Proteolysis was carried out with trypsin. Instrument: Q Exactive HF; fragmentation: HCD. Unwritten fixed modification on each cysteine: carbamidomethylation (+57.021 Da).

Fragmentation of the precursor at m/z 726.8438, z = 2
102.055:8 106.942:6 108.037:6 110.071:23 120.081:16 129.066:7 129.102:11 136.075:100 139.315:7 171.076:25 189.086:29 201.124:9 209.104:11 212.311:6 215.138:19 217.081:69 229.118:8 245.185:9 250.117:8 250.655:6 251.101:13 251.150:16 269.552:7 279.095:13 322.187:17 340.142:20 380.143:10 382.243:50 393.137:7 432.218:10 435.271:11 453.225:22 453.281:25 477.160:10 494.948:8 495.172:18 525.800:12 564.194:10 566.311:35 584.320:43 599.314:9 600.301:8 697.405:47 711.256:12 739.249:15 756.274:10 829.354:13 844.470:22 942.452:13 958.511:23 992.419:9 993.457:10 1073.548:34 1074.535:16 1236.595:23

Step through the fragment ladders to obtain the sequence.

The 2+ precursor ion, m/z 726.8438, has neutral mass 1451.673 Da.

From the C-terminus, the y series, with water plus one proton (19.018) as its origin:
y2 245.185: +226.167 = perhaps L/I + L/I
y3 382.243: +137.058 = H
y4 453.281: +71.038 = A
y5 584.320: +131.039 = M
y6 697.405: +113.085 = L/I
y7 844.470: +147.065 = F
y8 958.511: +114.041 = N
y9 1073.548: +115.037 = D
y10 1236.595: +163.047 = Y
The last y ion falls 216.09 short of MH+, which corresponds to a mass that would fit D + T, or E + S

b ions in order from the N-terminus, measured from a proton (1.007):
b2 217.081: +216.074 = a mass that would fit D + T, or E + S
b3 380.143: +163.062 = Y
b4 495.172: +115.029 = D
b6 756.274: +261.102 = a mass that would fit F + N

From these steps alone: <gap 216.074>YDNFLMAH<gap 226.167>. L is written for L/I.

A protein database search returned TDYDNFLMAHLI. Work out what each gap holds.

216.074 Da is TD, whose residues add up to 216.075.
226.167 Da is LI, whose residues add up to 226.168.
Its calculated mass is 1451.676 Da, and the precursor gives 1451.673.

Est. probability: 99%
Annotation: 245.185 (y2), 382.243 (y3), 453.281 (y4), 584.320 (y5), 697.405 (y6), 844.470 (y7), 958.511 (y8), 1073.548 (y9), 1236.595 (y10), 217.081 (b2), 380.143 (b3), 495.172 (b4), 756.274 (b6), 435.271 (y4-H2O), 477.160 (b4-H2O), 739.249 (b6-NH3), 189.086 (a2), 209.104 (AH internal), 251.101 (DY-CO internal), 251.150 (HL internal), 279.095 (DY internal), 322.187 (AHL internal), 340.142 (MAH internal), 393.137 (YDN internal), 453.225 (LMAH internal), 110.071 (imm(H)), 120.081 (imm(F)), 136.075 (imm(Y))